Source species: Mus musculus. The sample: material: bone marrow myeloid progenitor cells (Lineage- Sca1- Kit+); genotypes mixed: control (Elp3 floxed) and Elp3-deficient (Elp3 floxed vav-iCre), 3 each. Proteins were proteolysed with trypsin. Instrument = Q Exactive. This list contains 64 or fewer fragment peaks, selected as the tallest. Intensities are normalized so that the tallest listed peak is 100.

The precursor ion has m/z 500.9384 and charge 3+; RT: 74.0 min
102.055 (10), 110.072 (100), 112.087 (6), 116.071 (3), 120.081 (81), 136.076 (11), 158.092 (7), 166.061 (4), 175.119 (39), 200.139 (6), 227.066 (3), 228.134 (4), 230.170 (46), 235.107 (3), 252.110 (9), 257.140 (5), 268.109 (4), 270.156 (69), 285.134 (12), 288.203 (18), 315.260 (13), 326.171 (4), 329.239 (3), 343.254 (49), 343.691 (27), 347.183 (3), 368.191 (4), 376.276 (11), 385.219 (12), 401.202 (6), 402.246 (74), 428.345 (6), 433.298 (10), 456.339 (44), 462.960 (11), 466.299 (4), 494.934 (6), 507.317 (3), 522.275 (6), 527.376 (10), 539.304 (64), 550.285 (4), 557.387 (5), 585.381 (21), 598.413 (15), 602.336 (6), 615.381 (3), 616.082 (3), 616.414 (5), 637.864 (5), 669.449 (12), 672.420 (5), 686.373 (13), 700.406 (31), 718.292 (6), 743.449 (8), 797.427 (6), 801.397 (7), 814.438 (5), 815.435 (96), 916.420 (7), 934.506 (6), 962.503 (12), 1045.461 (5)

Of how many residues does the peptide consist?
Residues: 10.

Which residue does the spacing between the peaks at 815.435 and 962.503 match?
Measured gap 147.068 versus residue mass 147.068: a match to phenylalanine (F).

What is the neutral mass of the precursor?
1499.793 Da = 3 × (m/z − 1.00728).

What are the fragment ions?
175.119: y1 +R, 288.203: y2 +L, 402.246: y3 +N, 539.304: y4 +H, 270.156: y4 2+, 686.373: y5 +F, 343.691: y5 2+, 801.397: y6 +D, 401.202: y6 2+, 916.420: y7 +D, 1045.461: y8 +E, 343.254: b1 +[TMT6plex]-L, 456.339: b2 +I, 585.381: b3 +E, 700.406: b4 +D, 815.435: b5 +D, 962.503: b6 +F, 550.285: b7 2+ +H, 158.092: y1-NH3, 385.219: y3-NH3, 522.275: y4-NH3, 797.427: b5-H2O, 315.260: a1, 428.345: a2, 557.387: a3, 934.506: a6, 494.934: prec-H2O 3+, 200.139: int NL-CO, 228.134: int NL, 252.110: int HN, 257.140: int FH-CO, 285.134: int FH, 102.055: E immonium, 110.072: H immonium, 112.087: R-NH3 immonium, 120.081: F immonium, 230.170: intact tag

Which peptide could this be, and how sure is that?
1. [TMT6plex]-LIEDDFHNLR: 99%

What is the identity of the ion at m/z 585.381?
The peak at m/z 585.381 is the ion b3, which here means the first 3 residues (LIE), charge 1+.